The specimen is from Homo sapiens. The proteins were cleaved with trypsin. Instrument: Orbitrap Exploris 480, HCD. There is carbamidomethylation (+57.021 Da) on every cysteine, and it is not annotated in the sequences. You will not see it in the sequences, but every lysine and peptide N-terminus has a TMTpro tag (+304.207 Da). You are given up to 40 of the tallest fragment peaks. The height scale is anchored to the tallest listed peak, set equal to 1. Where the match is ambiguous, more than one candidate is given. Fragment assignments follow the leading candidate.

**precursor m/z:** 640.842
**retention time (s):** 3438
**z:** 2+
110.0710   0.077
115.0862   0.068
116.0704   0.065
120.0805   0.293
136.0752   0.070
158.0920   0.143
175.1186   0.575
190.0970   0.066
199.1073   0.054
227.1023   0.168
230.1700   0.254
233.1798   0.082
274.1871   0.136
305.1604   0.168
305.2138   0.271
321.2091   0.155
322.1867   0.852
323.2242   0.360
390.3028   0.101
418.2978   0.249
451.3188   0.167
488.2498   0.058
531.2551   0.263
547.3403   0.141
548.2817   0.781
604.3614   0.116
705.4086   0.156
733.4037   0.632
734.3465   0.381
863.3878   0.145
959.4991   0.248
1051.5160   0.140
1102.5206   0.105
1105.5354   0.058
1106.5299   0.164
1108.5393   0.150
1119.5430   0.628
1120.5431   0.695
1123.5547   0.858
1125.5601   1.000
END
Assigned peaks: 175.1186 = y1, 322.1867 = y2, 548.2817 = y4, 734.3465 = y6, 863.3878 = y7, 418.2978 = b1, 547.3403 = b2, 604.3614 = b3, 733.4037 = b4, 959.4991 = b6, 158.0920 = y1-NH3, 305.1604 = y2-NH3, 531.2551 = y4-NH3, 390.3028 = a1, 705.4086 = a4, 199.1073 = int. EP-CO, 227.1023 = int. EP, 120.0805 = immonium F, 305.2138 = tag ion
Rank 1: IEGEPEFR (firm, 99%)
Modified residues: only the fixed ones | Theoretical neutral mass: 1279.6733 Da | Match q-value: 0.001 | Observed mass: 1279.669 Da | Order not fixed by the main ion series: P5-E6